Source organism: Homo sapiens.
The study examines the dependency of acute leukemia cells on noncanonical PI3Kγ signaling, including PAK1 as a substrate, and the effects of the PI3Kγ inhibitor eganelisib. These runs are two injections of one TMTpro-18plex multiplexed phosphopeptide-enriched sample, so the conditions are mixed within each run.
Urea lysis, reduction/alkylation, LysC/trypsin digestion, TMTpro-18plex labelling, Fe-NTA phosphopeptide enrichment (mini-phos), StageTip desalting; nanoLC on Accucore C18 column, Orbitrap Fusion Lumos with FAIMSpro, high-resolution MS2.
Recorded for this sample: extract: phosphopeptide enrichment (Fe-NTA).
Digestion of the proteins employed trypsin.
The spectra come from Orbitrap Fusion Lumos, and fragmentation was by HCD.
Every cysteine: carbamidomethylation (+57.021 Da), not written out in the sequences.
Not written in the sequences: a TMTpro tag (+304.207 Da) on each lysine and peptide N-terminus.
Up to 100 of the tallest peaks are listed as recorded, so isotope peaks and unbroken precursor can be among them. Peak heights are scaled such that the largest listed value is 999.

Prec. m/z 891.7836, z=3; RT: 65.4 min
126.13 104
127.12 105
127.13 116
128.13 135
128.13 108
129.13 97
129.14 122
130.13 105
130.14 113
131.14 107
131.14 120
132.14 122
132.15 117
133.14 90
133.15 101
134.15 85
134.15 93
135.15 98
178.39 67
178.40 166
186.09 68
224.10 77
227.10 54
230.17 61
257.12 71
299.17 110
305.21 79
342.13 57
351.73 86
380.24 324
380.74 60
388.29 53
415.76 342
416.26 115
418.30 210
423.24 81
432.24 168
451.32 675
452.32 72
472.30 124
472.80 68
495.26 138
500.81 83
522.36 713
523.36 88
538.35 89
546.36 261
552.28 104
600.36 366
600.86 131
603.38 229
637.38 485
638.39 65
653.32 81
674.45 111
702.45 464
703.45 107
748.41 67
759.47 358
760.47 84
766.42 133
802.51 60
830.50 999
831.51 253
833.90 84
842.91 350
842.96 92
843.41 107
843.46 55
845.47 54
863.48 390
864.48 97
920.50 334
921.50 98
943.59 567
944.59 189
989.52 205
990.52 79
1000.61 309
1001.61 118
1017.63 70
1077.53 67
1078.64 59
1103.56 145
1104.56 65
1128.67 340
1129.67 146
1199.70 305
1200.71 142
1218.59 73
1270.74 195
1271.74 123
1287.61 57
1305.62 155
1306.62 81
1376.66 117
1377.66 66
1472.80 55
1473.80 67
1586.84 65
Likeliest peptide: LQGVGALGQAASDNS[Phospho]GPEDAK [secure, 99%]
PTMs: phosphorylation on S15
Formula: C97[13C]14H184N27[15N]4O42P
Calculated monoisotopic mass: 2672.3304 Da
Precursor mass error: -0.5 ppm
Intensity explained: 80%
Neutral mass: 2672.329 Da
Order taken from the database: S12-D13
Assignments: 451.32 [y1] | 522.36 [y2] | 637.38 [y3] | 766.42 [y4] | 863.48 [y5] | 432.24 [y5^2+] | 920.50 [y6] | 418.30 [b1] | 546.36 [b2] | 603.38 [b3] | 702.45 [b4] | 759.47 [b5] | 830.50 [b6] | 943.59 [b7] | 1000.61 [b8] | 1128.67 [b9] | 1199.70 [b10] | 1270.74 [b11] | 1472.80 [b13] | 1586.84 [b14] | 748.41 [y4-18] | 845.47 [y5-18] | 423.24 [y5-18^2+] | 989.52 [y7-98] | 495.26 [y7-98^2+] | 1103.56 [y8-98] | 552.28 [y8-98^2+] | 1218.59 [y9-98] | 1305.62 [y10-98] | 653.32 [y10-98^2+] | 1376.66 [y11-98] | 674.45 [a4] | 802.51 [a6] | 186.09 [internal-QG] | 227.10 [internal-PE] | 257.12 [internal-GQA] | 299.17 [internal-LGQ] | 342.13 [internal-PED] | 305.21 [intact tag] | 126.13 [reporter ion] | 127.12 [reporter ion] | 127.13 [reporter ion] | 128.13 [reporter ion] | 128.13 [reporter ion] | 129.13 [reporter ion] | 129.14 [reporter ion] | 130.13 [reporter ion] | 130.14 [reporter ion] | 131.14 [reporter ion] | 131.14 [reporter ion] | 132.14 [reporter ion] | 132.15 [reporter ion] | 133.14 [reporter ion] | 133.15 [reporter ion] | 134.15 [reporter ion] | 134.15 [reporter ion] | 135.15 [reporter ion] | 452.32 [y1 iso1] | 523.36 [y2 iso1] | 638.39 [y3 iso1] | 703.45 [b4 iso1] | 760.47 [b5 iso1] | 831.51 [b6 iso1] | 864.48 [y5 iso1] | 921.50 [y6 iso1] | 944.59 [b7 iso1] | 990.52 [y7-98 iso1] | 1001.61 [b8 iso1] | 1104.56 [y8-98 iso1] | 1129.67 [b9 iso1] | 1200.71 [b10 iso1] | 1271.74 [b11 iso1] | 1306.62 [y10-98 iso1] | 1377.66 [y11-98 iso1] | 1473.80 [b13 iso1]